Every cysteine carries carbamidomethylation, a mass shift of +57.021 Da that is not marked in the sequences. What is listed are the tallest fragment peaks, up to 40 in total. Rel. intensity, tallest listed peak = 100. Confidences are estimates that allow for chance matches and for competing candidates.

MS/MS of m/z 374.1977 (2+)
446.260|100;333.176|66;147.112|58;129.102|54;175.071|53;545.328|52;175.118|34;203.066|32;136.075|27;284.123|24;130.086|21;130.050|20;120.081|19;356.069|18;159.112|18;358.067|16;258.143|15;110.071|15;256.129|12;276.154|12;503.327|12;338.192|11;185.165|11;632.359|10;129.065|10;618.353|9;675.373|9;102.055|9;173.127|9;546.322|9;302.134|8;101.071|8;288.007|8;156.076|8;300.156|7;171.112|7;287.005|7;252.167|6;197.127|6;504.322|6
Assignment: DSVLGEK
Match confidence: 99%
Calculated mass: 746.3810 Da; Precursor mass error: -0.2 ppm; Matched intensity: 64%; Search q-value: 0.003; Source protein: Stonin-2 (Ston2, Q8BZ60); Precursor neutral mass: 746.381 Da; Residues the ladder does not order: none
Interpreted peaks:
  102.055 immonium E
  129.102 y1-18
  130.086 y1-17
  147.112 y1
  171.112 int(LG)
  175.071 a2
  203.066 b2
  258.143 y2-18
  276.154 y2
  284.123 b3-18
  300.156 int(LGE)
  302.134 b3
  333.176 y3
  446.260 y4
  545.328 y5
  546.322 y5+i
  632.359 y6

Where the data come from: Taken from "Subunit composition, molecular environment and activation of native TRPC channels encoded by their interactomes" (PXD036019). Organisms in this study: Mus musculus and Rattus norvegicus. The proteins had been digested by trypsin.